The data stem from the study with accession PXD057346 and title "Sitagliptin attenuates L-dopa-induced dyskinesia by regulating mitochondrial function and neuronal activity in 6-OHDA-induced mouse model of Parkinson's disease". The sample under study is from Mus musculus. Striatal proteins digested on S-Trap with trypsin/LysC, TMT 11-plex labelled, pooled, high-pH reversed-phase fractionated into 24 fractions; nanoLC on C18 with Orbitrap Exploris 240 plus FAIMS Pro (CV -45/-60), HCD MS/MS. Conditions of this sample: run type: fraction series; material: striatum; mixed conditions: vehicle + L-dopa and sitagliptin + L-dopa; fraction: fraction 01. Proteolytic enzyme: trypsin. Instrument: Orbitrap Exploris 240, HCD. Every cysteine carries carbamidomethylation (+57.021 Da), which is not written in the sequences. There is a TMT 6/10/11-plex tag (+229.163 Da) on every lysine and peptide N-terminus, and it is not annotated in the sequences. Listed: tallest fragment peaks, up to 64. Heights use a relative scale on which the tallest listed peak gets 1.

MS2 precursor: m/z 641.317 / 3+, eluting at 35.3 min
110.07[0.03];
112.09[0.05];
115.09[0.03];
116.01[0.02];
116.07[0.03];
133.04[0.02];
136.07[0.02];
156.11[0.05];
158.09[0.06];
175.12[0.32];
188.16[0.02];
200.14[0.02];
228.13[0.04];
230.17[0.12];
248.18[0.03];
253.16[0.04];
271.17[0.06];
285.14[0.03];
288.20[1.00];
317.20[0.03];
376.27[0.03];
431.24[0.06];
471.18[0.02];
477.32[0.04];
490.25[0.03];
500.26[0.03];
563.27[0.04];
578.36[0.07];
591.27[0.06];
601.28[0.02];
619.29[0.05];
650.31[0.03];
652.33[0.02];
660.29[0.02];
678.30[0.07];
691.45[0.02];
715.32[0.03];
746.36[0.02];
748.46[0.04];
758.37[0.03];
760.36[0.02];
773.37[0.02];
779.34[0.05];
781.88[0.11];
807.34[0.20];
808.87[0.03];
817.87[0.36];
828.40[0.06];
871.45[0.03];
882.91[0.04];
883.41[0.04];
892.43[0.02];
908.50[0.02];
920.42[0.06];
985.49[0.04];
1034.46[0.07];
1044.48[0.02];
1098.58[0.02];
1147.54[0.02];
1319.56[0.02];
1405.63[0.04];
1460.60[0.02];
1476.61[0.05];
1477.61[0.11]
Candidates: {"SNCSELNLRESDIR": "almost certain, 99%"}
Modified residues: only the fixed ones; Chemical formula: C74[13C]4H133N24[15N]O29S; Backbone bonds with an ion: 13 of 13; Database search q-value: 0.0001; Source protein: Tomoregulin-1 (Tmeff1, Q6PFE7); Location: 54-67; Order not fixed by the main ion series: none
Fragment matches: 112.09 imm R-NH3 | 133.04 imm C(cam) | 158.09 y1-NH3 | 175.12 y1 | 200.14 LN-CO internal | 228.13 LN internal | 230.17 tag ion | 271.17 y2-NH3 | 288.20 y2 | 317.20 b1 | 431.24 b2 | 490.25 y4 | 563.27 a3 | 591.27 b3 | 601.28 y5-H2O | 619.29 y5 | 650.31 a4 | 652.33 b9++ | 660.29 b4-H2O | 678.30 b4 | 758.37 y6-NH3 | 760.36 b11++ | 779.34 a5 | 807.34 b5 | 808.87 b12-H2O++ | 817.87 b12++ | 871.45 y7-NH3 | 892.43 a6 | 920.42 b6 | 985.49 y8-NH3 | 1034.46 b7 | 1098.58 y9-NH3 | 1147.54 b8